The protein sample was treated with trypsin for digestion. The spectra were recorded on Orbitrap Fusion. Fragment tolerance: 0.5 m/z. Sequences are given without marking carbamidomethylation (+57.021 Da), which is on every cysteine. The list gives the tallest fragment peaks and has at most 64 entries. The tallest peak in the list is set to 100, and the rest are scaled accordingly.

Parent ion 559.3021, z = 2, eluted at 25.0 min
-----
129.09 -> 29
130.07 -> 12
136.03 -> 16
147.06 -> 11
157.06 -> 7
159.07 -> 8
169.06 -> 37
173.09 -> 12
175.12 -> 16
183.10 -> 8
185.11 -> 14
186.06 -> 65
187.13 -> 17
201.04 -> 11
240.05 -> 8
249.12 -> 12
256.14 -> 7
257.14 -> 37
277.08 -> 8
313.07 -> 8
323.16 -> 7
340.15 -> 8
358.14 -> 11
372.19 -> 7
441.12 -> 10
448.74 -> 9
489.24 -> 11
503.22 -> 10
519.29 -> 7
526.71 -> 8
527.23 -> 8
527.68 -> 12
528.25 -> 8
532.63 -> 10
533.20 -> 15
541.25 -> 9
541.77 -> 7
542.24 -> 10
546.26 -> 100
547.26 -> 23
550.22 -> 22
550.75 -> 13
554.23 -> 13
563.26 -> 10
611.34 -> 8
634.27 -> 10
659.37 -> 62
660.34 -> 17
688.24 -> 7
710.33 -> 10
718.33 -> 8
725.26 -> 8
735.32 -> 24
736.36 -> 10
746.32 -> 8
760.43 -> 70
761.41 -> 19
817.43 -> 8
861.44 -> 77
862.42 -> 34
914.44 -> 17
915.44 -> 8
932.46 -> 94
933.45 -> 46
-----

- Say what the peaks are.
  175.12 is y1 +R; 489.24 is y4 +NSL; 546.26 is y5 +G; 659.37 is y6 +L; 760.43 is y7 +T; 861.44 is y8 +T; 932.46 is y9 +A; 186.06 is b2 +GQ; 257.14 is b3 +A; 358.14 is b4 +T; 157.06 is y1-H2O; 914.44 is y9-H2O; 169.06 is b2-NH3; 240.05 is b3-NH3; 340.15 is b4-H2O; 441.12 is b5-H2O; 554.23 is b6-H2O; 611.34 is b7-H2O; 725.26 is b8-H2O; 550.22 is prec-H2O 2+; 547.26 is y5 13C; 660.34 is y6 13C; 761.41 is y7 13C; 862.42 is y8 13C; 933.45 is y9 13C

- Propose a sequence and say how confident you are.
  GQATTLGNSLR (99%)